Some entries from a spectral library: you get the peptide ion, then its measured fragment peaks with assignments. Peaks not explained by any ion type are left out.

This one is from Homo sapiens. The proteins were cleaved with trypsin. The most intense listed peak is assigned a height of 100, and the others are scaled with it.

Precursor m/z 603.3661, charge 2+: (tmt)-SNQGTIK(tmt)
1. 230.170   100.00% "whole tag"
2. 289.208   9.72% "a1"
3. 317.201   18.26% "b1"
4. 376.276   39.26% "y1"
5. 431.245   11.99% "b2"
6. 489.360   19.15% "y2"
7. 531.309   11.57% "a3"
8. 559.301   8.57% "b3"
9. 590.406   3.93% "y3"
10. 594.847   4.54% "precursor-NH3++"
11. 616.324   8.01% "b4"
12. 647.431   22.83% "y4"
13. 689.379   8.80% "a5"
14. 717.374   30.83% "b5"
15. 758.458   5.24% "y5-NH3"
16. 775.486   4.92% "y5"
17. 830.459   11.17% "b6"
18. 889.529   12.85% "y6"
Estimated confidence: very strong

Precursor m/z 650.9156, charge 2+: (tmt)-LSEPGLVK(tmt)
1. 155.081   2.11% "internal PG"
2. 230.170   100.00% "whole tag"
3. 315.259   20.46% "a1"
4. 343.255   23.50% "b1"
5. 376.276   30.74% "y1"
6. 430.286   17.97% "b2"
7. 475.348   9.05% "y2"
8. 531.337   16.78% "a3"
9. 541.317   2.53% "b3-H2O"
10. 559.329   28.03% "b3"
11. 645.453   6.96% "y4"
12. 713.401   7.79% "b5"
13. 742.503   48.58% "y5"
14. 798.491   4.43% "a6"
15. 826.488   13.39% "b6"
16. 871.532   2.20% "y6"
17. 925.544   2.95% "b7"
18. 958.573   10.84% "y7"
Estimated confidence: very strong

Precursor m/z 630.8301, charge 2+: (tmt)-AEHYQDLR
1. 110.071   25.05% "imm(H)"
2. 112.088   12.89% "imm(R-NH3)"
3. 136.075   7.18% "imm(Y)"
4. 158.092   9.47% "y1-NH3"
5. 175.119   43.04% "y1"
6. 230.170   51.61% "whole tag"
7. 271.175   7.86% "y2-NH3"
8. 288.203   100.00% "y2"
9. 301.207   11.15% "b1"
10. 430.248   26.86% "b2"
11. 567.309   24.38% "b3"
12. 973.456   24.41% "b6"
Estimated confidence: very strong

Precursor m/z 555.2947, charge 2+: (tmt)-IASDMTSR
1. 104.053   19.09% "imm(M)"
2. 112.087   13.10% "imm(R-NH3)"
3. 158.092   24.30% "y1-NH3"
4. 171.077   4.97% "internal TS-H2O"
5. 175.119   58.50% "y1"
6. 189.087   2.35% "internal TS"
7. 230.170   94.04% "whole tag"
8. 233.094   1.64% "internal MT"
9. 245.124   19.30% "y2-NH3"
10. 262.150   8.47% "y2"
11. 274.104   8.22% "internal ASD"
12. 315.260   26.46% "a1"
13. 343.254   25.51% "b1"
14. 346.172   6.60% "y3-NH3"
15. 363.198   5.46% "y3"
16. 386.296   2.70% "a2"
17. 414.291   15.87% "b2"
18. 476.230   8.75% "y4-H2O"
19. 477.212   2.75% "y4-NH3"
20. 494.239   66.31% "y4"
21. 501.323   9.00% "b3"
22. 546.288   2.84% "precursor-H2O++"
23. 598.339   1.78% "b4-H2O"
24. 609.262   2.46% "y5"
25. 616.350   100.00% "b4"
26. 696.302   6.56% "y6"
27. 719.395   2.78% "a5"
28. 747.391   26.34% "b5"
29. 749.328   3.01% "y7-H2O"
30. 767.335   28.15% "y7"
31. 820.443   5.18% "a6"
32. 848.443   8.60% "b6"
Estimated confidence: very strong

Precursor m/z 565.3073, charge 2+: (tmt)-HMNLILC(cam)
1. 110.072   33.79% "imm(H)"
2. 179.049   100.00% "y1"
3. 230.170   31.15% "whole tag"
4. 292.132   15.54% "y2"
5. 367.229   19.70% "b1"
6. 612.312   68.85% "b3"
7. 725.393   28.32% "b4"
Estimated confidence: very strong